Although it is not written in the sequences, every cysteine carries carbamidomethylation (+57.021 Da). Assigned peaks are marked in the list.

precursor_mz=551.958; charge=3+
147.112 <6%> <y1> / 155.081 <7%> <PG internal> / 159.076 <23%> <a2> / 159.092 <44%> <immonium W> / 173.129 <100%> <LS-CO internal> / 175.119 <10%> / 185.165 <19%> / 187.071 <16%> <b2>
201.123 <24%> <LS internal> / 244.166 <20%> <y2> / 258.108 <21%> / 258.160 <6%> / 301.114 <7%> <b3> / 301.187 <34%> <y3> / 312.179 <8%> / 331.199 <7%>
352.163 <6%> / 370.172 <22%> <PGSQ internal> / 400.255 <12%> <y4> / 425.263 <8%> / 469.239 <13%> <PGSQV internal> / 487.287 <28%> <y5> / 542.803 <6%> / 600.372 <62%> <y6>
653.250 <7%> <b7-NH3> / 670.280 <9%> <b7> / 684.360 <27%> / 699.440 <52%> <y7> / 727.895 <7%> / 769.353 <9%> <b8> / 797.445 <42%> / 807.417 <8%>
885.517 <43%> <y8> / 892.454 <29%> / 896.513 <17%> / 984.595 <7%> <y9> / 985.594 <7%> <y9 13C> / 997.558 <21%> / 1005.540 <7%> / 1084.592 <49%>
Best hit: DANPGSQVWVLSVGPK (confidence 99%)
Modified residues: none
Bond coverage: 11 of 15
Source protein: Electron transfer flavoprotein subunit beta (B9G79_00050, A0A1Z3N3K9)
Residues: 51-66

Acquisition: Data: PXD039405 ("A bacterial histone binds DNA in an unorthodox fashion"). Sample conditions: organism: Bdellovibrio bacteriovorus; material: cells; extract: whole cell extract; method: Q Exactive, HCD, 120 min gradient. Protein cleavage by trypsin. Fragmentation was done with HCD.